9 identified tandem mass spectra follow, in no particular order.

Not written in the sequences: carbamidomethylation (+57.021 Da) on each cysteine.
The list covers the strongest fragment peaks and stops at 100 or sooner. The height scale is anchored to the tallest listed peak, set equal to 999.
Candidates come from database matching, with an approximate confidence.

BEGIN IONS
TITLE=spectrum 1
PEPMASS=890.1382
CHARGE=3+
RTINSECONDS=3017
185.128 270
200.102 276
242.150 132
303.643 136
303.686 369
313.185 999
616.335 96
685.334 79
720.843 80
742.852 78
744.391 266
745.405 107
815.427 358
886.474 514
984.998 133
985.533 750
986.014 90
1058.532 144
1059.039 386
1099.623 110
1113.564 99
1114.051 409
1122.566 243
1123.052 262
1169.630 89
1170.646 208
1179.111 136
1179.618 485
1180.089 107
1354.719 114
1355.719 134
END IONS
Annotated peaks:
185.128	b2
200.102	internal-AQ
242.150	internal-QI
313.185	b3
616.335	y5
744.391	y6
815.427	y7
886.474	y8
985.533	y9
1113.564	y20-NH3++
1354.719	y13
1355.719	y13 isotope
Peptide candidates:
1. IAQIQFAQNHYGQAIVAAQEALQR (0.90)

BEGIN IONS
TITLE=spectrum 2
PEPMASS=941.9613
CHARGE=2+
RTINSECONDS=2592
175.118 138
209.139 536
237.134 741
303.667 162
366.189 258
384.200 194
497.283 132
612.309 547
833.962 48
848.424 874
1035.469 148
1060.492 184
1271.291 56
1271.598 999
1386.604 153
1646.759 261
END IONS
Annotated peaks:
175.118	y1
209.139	a2
237.134	b2
366.189	b3-H2O
384.200	b3
497.283	b4
612.309	b5
848.424	y8
1035.469	b9
1060.492	y10
1271.598	y12
1386.604	y13
1646.759	y15
Peptide candidates:
1. HVFLDPNPDPAASFAER (0.90)

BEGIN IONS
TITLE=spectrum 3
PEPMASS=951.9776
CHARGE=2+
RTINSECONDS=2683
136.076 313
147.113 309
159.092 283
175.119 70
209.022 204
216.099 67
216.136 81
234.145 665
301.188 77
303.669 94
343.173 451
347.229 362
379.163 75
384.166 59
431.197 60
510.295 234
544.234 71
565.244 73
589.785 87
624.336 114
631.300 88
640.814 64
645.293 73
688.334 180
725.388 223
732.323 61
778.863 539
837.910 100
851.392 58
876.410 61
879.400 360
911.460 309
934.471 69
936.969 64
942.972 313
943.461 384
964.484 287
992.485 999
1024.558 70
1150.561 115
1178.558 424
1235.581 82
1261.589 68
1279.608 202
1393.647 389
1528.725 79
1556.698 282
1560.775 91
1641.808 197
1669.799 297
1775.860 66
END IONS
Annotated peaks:
136.076	imm(Y)
147.113	y1
159.092	imm(W)
216.099	internal-TN
216.136	y2-H2O
234.145	y2
343.173	b3
347.229	y3
379.163	internal-TNY
431.197	b9-H2O++
510.295	y4
565.244	internal-WTNY
589.785	b11++
624.336	y5
631.300	b12-H2O++
645.293	b7
688.334	b13-H2O++
725.388	y6
732.323	b8
778.863	b14++
879.400	b9
911.460	y7
942.972	precursor-H2O++
943.461	precursor-NH3++
964.484	a10
992.485	b10
1024.558	y8
1150.561	a11
1178.558	b11
1261.589	b12-H2O
1279.608	b12
1393.647	b13
1528.725	a14
1556.698	b14
1560.775	y14
1641.808	a15
1669.799	b15
Peptide candidates:
1. RADGSGTSFIWTNYLSK (0.99)

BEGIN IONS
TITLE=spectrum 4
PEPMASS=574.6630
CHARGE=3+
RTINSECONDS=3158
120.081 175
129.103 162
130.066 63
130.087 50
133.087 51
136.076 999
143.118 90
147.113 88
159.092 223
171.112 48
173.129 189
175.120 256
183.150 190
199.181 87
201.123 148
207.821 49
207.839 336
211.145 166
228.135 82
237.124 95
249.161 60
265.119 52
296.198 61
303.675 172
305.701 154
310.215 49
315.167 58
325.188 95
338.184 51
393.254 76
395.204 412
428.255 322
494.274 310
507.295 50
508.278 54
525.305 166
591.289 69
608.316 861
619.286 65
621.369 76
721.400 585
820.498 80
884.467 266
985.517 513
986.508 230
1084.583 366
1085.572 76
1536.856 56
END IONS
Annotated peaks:
136.076	imm(Y)
173.129	a2
175.120	y1
183.150	internal-PI-CO
201.123	b2
211.145	internal-PI
228.135	internal-LN
237.124	internal-TY-CO
265.119	internal-TY
296.198	b3-H2O
310.215	internal-PIV
315.167	internal-SLN
325.188	internal-LNP
338.184	y2
395.204	y3
428.255	b4
494.274	y4
507.295	b5-H2O
508.278	b5-NH3
525.305	b5
591.289	y5-NH3
608.316	y5
621.369	b6-NH3
721.400	y6
820.498	b8-H2O
884.467	y7
985.517	y8
1084.583	y9
Peptide candidates:
1. ISLNPIVTYLNVGYR (0.90)

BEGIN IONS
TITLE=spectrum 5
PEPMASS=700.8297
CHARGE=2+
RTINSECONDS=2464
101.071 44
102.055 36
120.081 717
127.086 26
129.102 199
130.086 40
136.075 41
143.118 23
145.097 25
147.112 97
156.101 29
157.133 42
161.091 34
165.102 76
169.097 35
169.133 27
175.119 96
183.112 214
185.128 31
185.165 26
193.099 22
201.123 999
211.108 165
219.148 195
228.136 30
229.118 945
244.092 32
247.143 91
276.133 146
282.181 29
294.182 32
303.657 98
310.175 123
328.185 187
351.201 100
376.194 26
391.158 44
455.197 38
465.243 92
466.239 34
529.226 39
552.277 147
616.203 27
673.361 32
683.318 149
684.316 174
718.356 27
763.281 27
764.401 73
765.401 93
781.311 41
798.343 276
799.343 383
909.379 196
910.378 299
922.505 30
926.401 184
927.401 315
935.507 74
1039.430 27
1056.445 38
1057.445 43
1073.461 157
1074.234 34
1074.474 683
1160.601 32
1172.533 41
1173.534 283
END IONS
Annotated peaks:
101.071	imm(Q)
102.055	a1
120.081	imm(F)
129.102	y1-H2O
130.086	y1-NH3
147.112	y1
201.123	a2
211.108	b2-H2O
219.148	internal-VF-CO
229.118	b2
244.092	internal-QD
247.143	internal-VF
276.133	internal-FQ
294.182	y2
310.175	b3-H2O
328.185	b3
351.201	y3
391.158	y7-NH3++
455.197	y8-NH3++
465.243	y4
552.277	y5
683.318	y6
781.311	y7-NH3
798.343	y7
909.379	y8-NH3
926.401	y8
1056.445	y9-NH3
1057.445	y9-NH3 isotope
1073.461	y9
1172.533	y10
Peptide candidates:
1. EVVFQDMSNGFK (0.99)

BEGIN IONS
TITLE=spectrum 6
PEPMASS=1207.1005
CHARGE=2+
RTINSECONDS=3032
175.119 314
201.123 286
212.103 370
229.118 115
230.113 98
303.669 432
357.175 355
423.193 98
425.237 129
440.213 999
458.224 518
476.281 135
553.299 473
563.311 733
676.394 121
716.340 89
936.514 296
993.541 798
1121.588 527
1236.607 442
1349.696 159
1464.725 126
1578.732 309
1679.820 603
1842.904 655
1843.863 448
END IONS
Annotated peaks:
175.119	y1
201.123	a2
212.103	internal-QT-H2O
229.118	b2
230.113	internal-QT
357.175	b3
440.213	b4-H2O
458.224	b4
476.281	y4
553.299	b5-H2O
563.311	y5
676.394	y6
936.514	y8
993.541	y9
1121.588	y10
1236.607	y11
1349.696	y12
1464.725	y13
1679.820	y15
1842.904	y16
Peptide candidates:
1. DIQTLYTNDLDQGPYISSTLR (0.99)

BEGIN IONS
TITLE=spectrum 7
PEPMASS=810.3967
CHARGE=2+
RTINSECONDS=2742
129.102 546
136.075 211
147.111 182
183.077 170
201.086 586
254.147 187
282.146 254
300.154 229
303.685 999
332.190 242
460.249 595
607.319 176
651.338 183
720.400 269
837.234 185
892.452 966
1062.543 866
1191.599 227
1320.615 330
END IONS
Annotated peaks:
129.102	y1-H2O
147.111	y1
183.077	b2-H2O
201.086	b2
282.146	b3-H2O
300.154	b3
332.190	y3
460.249	y4
607.319	y5
720.400	y6
892.452	y8
1062.543	y10
1191.599	y11
1320.615	y12
Peptide candidates:
1. EAVEEGLGDLFQANK (0.99)

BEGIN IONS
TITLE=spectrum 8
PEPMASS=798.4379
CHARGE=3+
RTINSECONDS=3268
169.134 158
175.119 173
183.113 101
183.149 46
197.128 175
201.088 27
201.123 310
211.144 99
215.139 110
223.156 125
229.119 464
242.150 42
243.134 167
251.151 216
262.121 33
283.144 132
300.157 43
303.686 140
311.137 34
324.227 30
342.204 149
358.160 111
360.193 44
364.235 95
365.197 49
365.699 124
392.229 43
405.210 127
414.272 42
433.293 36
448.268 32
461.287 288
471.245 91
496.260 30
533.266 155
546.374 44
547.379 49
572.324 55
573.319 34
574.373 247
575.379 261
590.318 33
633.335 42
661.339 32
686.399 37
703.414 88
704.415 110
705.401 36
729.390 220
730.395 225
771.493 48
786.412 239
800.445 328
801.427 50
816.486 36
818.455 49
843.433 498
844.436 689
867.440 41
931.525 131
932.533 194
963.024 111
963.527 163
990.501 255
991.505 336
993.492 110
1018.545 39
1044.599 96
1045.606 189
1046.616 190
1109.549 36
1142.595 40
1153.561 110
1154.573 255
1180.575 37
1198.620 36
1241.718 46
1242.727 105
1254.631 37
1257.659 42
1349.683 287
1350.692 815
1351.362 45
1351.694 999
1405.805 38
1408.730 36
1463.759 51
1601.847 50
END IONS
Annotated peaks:
175.119	y1
201.123	a2
229.119	b2
262.121	internal-FGG
324.227	internal-PLL
342.204	b3
358.160	internal-DIE
360.193	internal-PVY
364.235	internal-LLH
365.197	y6++
405.210	y3
461.287	internal-PLLH
471.245	b4
533.266	y4
574.373	internal-PLLHI
729.390	y6
786.412	y7
843.433	y8
931.525	b8
990.501	y9
1153.561	y10
1349.683	y12
Peptide candidates:
1. LDIEPLLHIPVYFGGPVQTER (0.99)

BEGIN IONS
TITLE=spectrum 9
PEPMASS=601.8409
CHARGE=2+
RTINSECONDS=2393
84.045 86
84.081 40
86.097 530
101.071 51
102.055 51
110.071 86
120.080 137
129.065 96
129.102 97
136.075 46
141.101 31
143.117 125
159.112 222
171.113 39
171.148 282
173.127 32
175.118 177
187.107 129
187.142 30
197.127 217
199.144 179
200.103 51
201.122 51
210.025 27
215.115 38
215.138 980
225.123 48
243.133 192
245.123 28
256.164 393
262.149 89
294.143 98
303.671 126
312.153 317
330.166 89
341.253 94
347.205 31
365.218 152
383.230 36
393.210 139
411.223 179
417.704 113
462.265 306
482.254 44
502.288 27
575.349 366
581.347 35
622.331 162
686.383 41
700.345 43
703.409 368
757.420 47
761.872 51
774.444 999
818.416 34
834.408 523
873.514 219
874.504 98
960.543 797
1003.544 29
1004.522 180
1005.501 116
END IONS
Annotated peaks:
84.045	imm(E-H2O)
86.097	imm(L/I)
101.071	imm(Q)
102.055	a1
143.117	internal-VA-CO
159.112	internal-SV-CO
171.113	internal-VA
173.127	internal-IS-CO
175.118	y1
187.107	internal-SV
200.103	internal-AQ
201.122	internal-IS
215.138	a2
225.123	b2-H2O
243.133	b2
245.123	y2-NH3
262.149	y2
312.153	b3-H2O
330.166	b3
411.223	b4-H2O
462.265	y4
482.254	b5-H2O
575.349	y5
686.383	y6-NH3
703.409	y6
757.420	y7-NH3
774.444	y7
873.514	y8
960.543	y9
Peptide candidates:
1. EISVAQLSLSR (0.99)

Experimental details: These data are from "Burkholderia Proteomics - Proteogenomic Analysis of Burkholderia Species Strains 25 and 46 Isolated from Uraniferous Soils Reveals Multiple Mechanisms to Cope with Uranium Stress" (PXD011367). Biological source: Burkholderia sp. H5.7(2011). Conditions of this sample: strain: SRS-46; genome: SAMN08567954; material: cells; treatment: uranyl nitrate; dose: 1000 µM uranium; time: 1 day; medium: 4 M medium with 0.04% yeast extract. The proteins underwent trypsin digestion. For these measurements the instrument was Q Exactive.